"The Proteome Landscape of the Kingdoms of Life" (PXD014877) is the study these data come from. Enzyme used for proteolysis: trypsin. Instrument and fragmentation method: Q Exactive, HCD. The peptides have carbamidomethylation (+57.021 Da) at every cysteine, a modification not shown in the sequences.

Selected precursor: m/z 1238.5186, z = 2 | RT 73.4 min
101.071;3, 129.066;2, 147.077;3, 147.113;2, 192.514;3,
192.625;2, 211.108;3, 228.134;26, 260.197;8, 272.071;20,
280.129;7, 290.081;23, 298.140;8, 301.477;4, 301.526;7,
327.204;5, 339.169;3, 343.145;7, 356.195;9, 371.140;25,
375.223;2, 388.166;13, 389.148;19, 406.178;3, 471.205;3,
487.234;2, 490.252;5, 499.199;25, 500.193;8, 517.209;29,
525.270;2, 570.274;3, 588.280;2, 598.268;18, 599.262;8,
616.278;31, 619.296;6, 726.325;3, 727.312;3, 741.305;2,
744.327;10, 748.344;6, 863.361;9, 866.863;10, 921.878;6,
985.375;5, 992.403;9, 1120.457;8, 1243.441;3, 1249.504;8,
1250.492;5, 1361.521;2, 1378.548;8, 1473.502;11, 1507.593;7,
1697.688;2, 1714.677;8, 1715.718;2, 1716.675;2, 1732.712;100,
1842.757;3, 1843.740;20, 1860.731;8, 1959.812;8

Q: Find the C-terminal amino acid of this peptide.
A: Lysine [K].

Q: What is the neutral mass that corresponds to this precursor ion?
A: It is 2475.023 Da, since (m/z − 1.00728) × 2 gives that value.

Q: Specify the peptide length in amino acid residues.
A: The peptide is 20 residues long.

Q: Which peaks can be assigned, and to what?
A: 147.113 [y1 +K], 260.197 [y2 +I], 375.223 [y3 +D], 490.252 [y4 +D], 619.296 [y5 +E], 748.344 [y6 +E], 863.361 [y7 +D], 992.403 [y8 +E], 1120.457 [y9 +Q], 1249.504 [y10 +E], 1378.548 [y11 +E], 1507.593 [y12 +E], 1732.712 [y14 +PQ], 866.863 [y14(2+)], 1860.731 [y15 +Q], 1959.812 [y16 +V], 290.081 [b2 +EC], 389.148 [b3 +V], 517.209 [b4 +Q], 616.278 [b5 +V], 744.327 [b6 +Q], 1361.521 [y11-NH3], 1714.677 [y14-H2O], 1842.757 [y15-H2O], 1843.740 [y15-NH3], 921.878 [y15-H2O(2+)], 272.071 [b2-H2O], 371.140 [b3-H2O], 499.199 [b4-H2O], 598.268 [b5-H2O], 726.325 [b6-H2O], 727.312 [b6-NH3], 588.280 [a5], 228.134 [int(VQ)], 327.204 [int(VQV)], 356.195 [int(QVQ)], 388.166 [int(CVQ)], 487.234 [int(CVQV)], 741.305 [int(PQEEEQ)], 101.071 [Imm-Q]

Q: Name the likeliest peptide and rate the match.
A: ECVQVQPQEEEQEDEEDDIK
Estimated probability: 99%

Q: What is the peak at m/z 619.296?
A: It is y5 at m/z 619.296: the last 5 residues (EDDIK), charge 1+.